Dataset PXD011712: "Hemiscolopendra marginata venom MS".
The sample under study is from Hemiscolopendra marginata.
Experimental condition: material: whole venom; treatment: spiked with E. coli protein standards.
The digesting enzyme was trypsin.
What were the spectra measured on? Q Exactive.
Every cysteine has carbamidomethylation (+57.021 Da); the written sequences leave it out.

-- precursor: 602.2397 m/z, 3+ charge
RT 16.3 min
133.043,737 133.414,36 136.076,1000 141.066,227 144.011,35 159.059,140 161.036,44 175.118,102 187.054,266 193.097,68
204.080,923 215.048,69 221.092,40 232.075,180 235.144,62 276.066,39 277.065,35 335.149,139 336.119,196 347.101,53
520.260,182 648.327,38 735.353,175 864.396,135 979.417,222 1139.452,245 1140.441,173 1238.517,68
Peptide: CADGYVCDESQGKCR (prob. 99%)
Modified residues: only the fixed ones
Chemical formula: C69H109N23O28S3
Explained intensity: 81%
Cleavages seen: 11 of 14
Neutral mass: 1803.697 Da
Annotated peaks:
m/z 133.043: a1
m/z 136.076: immonium Y
m/z 175.118: y1
m/z 193.097: int(GY-CO)
m/z 204.080: a2
m/z 221.092: int(GY)
m/z 232.075: b2
m/z 276.066: int(CD)
m/z 335.149: y2
m/z 336.119: int(DGY)
m/z 347.101: b3
m/z 520.260: y4
m/z 648.327: y5
m/z 735.353: y6
m/z 864.396: y7
m/z 979.417: y8
m/z 1139.452: y9
m/z 1238.517: y10